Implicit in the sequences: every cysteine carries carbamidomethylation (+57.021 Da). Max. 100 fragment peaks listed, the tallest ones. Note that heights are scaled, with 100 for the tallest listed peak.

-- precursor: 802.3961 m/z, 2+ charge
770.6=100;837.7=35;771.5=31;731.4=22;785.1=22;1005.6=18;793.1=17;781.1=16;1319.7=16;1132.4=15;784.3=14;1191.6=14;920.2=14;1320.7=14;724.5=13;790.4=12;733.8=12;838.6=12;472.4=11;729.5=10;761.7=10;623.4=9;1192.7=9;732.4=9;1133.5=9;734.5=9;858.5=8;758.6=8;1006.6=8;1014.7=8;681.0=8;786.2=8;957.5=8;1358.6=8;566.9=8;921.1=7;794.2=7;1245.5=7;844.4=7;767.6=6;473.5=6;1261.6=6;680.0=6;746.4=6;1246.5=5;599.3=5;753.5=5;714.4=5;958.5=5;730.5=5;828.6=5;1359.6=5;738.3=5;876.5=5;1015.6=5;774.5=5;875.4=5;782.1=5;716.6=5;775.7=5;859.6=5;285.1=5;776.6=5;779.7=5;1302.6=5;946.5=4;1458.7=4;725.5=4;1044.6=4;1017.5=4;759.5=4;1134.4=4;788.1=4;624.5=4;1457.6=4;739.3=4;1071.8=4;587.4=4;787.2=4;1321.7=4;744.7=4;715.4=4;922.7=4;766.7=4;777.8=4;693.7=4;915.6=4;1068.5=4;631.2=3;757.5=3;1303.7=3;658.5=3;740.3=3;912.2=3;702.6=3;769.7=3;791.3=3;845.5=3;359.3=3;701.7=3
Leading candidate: HM[Oxidation]QWFEAADLIVK
Certainty: firm
Modifications: oxidation on M2
Molecular formula: C74H110N18O20S
Calculated monoisotopic mass: 1602.7864 Da
Bond coverage: 10 of 12
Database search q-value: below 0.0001
Observed mass: 1602.778 Da
Fragment assignments: 359.3 -> y3, 472.4 -> y4, 587.4 -> y5, 658.5 -> y6, 729.5 -> y7, 858.5 -> y8, 1005.6 -> y9, 1191.6 -> y10, 1319.7 -> y11, 285.1 -> b2, 599.3 -> b4, 746.4 -> b5, 875.4 -> b6, 946.5 -> b7, 1017.5 -> b8, 1132.4 -> b9, 1245.5 -> b10, 623.4 -> b10^2, 1358.6 -> b11, 1302.6 -> y11-NH3, 730.5 -> y7 13C, 859.6 -> y8 13C, 1006.6 -> y9 13C, 1133.5 -> b9 13C, 1192.7 -> y10 13C, 1246.5 -> b10 13C, 1303.7 -> y11-NH3 13C, 1320.7 -> y11 13C, 1359.6 -> b11 13C

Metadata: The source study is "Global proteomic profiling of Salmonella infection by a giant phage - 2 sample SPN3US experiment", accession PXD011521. Peptides were generated by digestion with trypsin. The experiment used LTQ Orbitrap Velos as its mass spectrometer. Fragment tolerance: 0.5 m/z.